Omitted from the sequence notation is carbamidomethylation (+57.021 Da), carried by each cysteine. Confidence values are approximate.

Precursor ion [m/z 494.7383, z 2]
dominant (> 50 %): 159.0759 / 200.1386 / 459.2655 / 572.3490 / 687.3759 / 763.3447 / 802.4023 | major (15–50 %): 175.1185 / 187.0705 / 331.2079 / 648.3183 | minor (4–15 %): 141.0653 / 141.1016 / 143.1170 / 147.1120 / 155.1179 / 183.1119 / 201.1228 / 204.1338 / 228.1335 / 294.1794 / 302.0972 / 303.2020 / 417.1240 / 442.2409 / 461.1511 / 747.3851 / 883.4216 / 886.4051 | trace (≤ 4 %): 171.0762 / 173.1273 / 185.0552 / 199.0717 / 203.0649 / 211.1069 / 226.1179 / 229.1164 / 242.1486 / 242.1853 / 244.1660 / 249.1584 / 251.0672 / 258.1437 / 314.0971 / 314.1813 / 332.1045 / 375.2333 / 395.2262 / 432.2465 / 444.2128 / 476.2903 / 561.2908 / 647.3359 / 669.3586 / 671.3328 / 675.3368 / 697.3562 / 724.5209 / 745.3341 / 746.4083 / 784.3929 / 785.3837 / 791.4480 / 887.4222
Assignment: DADDLQK(+27.99)R
ID confidence: good
Also possible: none found
Chemical formula: C39H65N13O17 | Monoisotopic mass: 987.4621 Da | Bonds covered: 6 of 7 | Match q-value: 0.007 | Source protein: Apolipoprotein E (APOE, P02649) | Order not fixed by the main ion series: D1-A2
Matched peaks:
802.4023: y6
459.2655: y3
572.3490: y4
687.3759: y5
159.0759: a2
187.0705: b2
175.1185: y1
331.2079: y2
442.2409: y3-NH3
302.0972: b3
417.1240: b4
201.1228: int(DL-CO)
314.1813: y2-NH3
242.1486: int(LQ)
229.1164: int(DL)
669.3586: y5-H2O
784.3929: y6-H2O

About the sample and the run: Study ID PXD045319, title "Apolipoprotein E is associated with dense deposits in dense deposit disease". The sample was sourced from Homo sapiens. The sample: material: laser-microdissected glomeruli (FFPE kidney biopsy); clinical group: dense deposit disease. Digestion: trypsin.